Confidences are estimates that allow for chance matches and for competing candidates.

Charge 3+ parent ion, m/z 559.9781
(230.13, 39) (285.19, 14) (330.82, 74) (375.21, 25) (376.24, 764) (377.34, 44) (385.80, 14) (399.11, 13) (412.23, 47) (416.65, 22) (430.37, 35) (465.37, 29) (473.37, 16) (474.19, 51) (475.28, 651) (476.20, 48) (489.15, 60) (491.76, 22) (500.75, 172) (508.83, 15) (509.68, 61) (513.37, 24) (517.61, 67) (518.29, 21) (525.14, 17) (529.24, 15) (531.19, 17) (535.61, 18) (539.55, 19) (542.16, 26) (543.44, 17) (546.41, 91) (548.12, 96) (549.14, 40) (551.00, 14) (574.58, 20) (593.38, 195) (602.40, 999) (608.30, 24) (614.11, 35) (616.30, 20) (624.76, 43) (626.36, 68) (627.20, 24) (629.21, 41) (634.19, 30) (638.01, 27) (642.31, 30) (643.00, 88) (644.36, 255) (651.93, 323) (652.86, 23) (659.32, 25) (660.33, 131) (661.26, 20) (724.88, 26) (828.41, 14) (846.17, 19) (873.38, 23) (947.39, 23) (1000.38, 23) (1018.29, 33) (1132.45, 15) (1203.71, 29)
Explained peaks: b2 (230.13) | y4^2 (330.82) | y1 (376.24) | y1 isotope (377.34) | b4-H2O (412.23) | y2 (475.28) | y2 isotope (476.20) | b10-H2O^2 (500.75) | y3 (546.41) | b12-H2O^2 (593.38) | b12^2 (602.40) | y10^2 (624.76) | b6-H2O (626.36) | b6-H2O isotope (627.20) | b13-H2O^2 (643.00) | b6 (644.36) | b13^2 (651.93) | y4 (660.33) | y4 isotope (661.26) | y12^2 (724.88) | b12 (1203.71)
Call: TQTVTISDTANAVK[TMT6plex]
Confidence: high
Runners-up: -
Modified residues: a TMT 6/10/11-plex tag on K14 | Precursor mass error: -1.4 ppm | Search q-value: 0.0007 | Source protein: Protein 4.1 (Epb41, P48193) | Location: 728-741 | Organism: Mus musculus | Observed mass: 1676.912 Da

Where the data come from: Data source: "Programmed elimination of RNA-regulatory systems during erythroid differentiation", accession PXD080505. Organisms in this study: Homo sapiens and Mus musculus. Recorded for this sample: material: sorted blood reticulocytes; method: TMT multiplexed, SPS-MS3 with FAIMS; fraction: BPRP fraction 08. Digestion protease: trypsin. Ions fragmented via CID. Fragment m/z values are accurate only to about 0.5.